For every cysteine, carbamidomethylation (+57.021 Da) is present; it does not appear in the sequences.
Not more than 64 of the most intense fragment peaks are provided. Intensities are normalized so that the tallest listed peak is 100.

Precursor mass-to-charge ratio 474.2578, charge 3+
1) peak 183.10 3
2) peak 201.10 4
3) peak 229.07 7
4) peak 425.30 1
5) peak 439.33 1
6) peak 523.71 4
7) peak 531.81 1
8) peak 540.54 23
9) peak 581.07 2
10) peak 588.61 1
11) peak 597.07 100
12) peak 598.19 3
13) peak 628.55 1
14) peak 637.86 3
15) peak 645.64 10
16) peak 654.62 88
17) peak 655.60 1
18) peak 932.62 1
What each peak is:
y8 2+ 540.54
y9 2+ +L 597.07
y10 2+ +D 654.62
b2 +ID 229.07
y10-H2O 2+ 645.64
a2 201.10
Candidate sequences:
1. IDLYNRWKALE: good, 90%
Elemental formula: C66H101N17O18; Explained intensity: 91%; Cleavages seen: 3 of 10; Source protein: 26S proteasome regulatory subunit 6B homolog (rpt3, O74894); Protein positions: 7-17; Species: Schizosaccharomyces pombe; Observed mass: 1419.752 Da; Order taken from the database: Y4-E11

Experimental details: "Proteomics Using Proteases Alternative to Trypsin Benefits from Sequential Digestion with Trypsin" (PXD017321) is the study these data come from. Sample origin: Schizosaccharomyces pombe OY26. Setup: LTQ Orbitrap Elite, CID. Fragment m/z values are accurate only to about 0.5.